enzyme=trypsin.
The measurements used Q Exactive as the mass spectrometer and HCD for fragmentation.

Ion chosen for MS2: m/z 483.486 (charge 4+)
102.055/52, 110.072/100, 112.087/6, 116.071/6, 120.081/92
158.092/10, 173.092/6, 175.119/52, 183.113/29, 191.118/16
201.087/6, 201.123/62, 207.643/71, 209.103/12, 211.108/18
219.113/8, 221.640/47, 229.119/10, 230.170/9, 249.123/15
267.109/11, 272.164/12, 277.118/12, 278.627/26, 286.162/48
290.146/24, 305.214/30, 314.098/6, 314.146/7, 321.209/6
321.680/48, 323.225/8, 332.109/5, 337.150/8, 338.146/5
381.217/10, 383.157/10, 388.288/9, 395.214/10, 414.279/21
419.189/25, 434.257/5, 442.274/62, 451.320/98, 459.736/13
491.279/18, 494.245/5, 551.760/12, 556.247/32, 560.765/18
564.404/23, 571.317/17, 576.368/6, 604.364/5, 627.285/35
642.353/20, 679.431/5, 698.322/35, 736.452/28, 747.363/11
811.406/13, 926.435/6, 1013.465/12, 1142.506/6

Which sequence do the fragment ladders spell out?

The uncharged mass of the precursor at m/z 483.486 (4+) is 1929.915 Da.

Reading from the C-terminal end, the y series starts at water plus a proton (19.018):
y1 175.119: +156.101 = R
y2 290.146: +115.027 = D
y3 419.189: +129.043 = possibly E
y4 556.247: +137.058 = H
y5 627.285: +71.038 = A
y6 698.322: +71.037 = A
y7 811.406: +113.084 = L/I
y8 926.435: +115.029 = D
y9 1013.465: +87.030 = S
y10 1142.506: +129.041 = E
The gap from the last y ion to the whole peptide (MH+) is 788.42, which corresponds to a stretch that the mass alone does not identify

The b series goes from the N-terminus, and its starting value is a proton (1.007):
b1 442.274: +441.267 = H with the terminal +304.21
b2 571.317: +129.043 = E
b3 642.353: +71.036 = A

Joining the ladders at b 642.353 and y 1142.506: 147.07 = F

Partial sequence: (tmtpro)-HEAFESDLAAH[129.043]DR. Any L could be I.

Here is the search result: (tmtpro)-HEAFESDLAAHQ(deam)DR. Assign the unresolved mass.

Q(deam) weighs 129.043, for the gap of 129.043.
Whole peptide: calculated 1929.914 Da, measured 1929.915.

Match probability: 0.99
Peak labels: 102.055 (imm E) | 110.072 (imm H) | 112.087 (imm R-NH3) | 120.081 (imm F) | 158.092 (y1-NH3) | 173.092 (int(EA-CO)) | 175.119 (y1) | 191.118 (int(AF-CO)) | 201.087 (int(EA)) | 201.123 (int(DL-CO)) | 209.103 (int(AH)) | 219.113 (int(AF)) | 221.640 (b1²⁺) | 229.119 (int(DL)) | 249.123 (int(FE-CO)) | 267.109 (int(HQ(deam))) | 277.118 (int(FE)) | 278.627 (y4²⁺) | 286.162 (b2²⁺) | 290.146 (y2) | 305.214 (tag ion) | 314.098 (int(ESD-H2O)) | 314.146 (y5²⁺) | 321.680 (b3²⁺) | 332.109 (int(ESD)) | 338.146 (int(AHQ(deam))) | 395.214 (b4²⁺) | 414.279 (a1) | 419.189 (y3) | 442.274 (b1) | 459.736 (b5²⁺) | 494.245 (b6-H2O²⁺) | 551.760 (b7-H2O²⁺) | 556.247 (y4) | 560.765 (b7²⁺) | 571.317 (b2) | 627.285 (y5) | 642.353 (b3) | 698.322 (y6) | 811.406 (y7) | 926.435 (y8) | 1013.465 (y9) | 1142.506 (y10)